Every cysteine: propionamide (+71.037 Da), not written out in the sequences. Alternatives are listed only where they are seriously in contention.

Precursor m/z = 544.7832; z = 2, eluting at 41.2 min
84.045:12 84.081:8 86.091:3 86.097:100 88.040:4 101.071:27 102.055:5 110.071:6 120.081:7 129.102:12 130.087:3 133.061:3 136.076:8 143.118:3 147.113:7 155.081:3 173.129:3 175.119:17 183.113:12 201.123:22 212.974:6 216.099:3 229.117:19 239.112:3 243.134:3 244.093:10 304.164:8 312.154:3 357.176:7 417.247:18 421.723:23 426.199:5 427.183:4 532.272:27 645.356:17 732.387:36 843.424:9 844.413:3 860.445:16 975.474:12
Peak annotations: [(175.119, "y1 +R"), (304.164, "y2 +E"), (417.247, "y3 +L"), (532.272, "y4 +D"), (645.356, "y5 +L"), (732.387, "y6 +S"), (860.445, "y7 +Q"), (975.474, "y8 +D"), (229.117, "b2 +LD"), (357.176, "b3 +Q"), (843.424, "y7-NH3"), (421.723, "y7-H2O++"), (426.199, "b4-H2O"), (427.183, "b4-NH3"), (201.123, "a2"), (216.099, "internal-QS"), (243.134, "internal-LE"), (244.093, "internal-DQ"), (84.045, "immonium E-H2O"), (86.097, "immonium L/I"), (88.040, "immonium D"), (101.071, "immonium Q"), (102.055, "immonium E")]
First choice: LDQSLDLER
Chance of being right: 99%
Mods: none
Precursor mass error: +0.8 ppm
Share of listed intensity explained: 81%
Backbone bonds with an ion: 8 of 8
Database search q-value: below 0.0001
Measured neutral mass: 1087.552 Da

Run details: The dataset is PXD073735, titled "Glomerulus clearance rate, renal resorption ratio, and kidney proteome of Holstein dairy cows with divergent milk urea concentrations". The sample comes from Bos taurus. Digestion: trypsin. The instrument in this experiment was Q Exactive HF.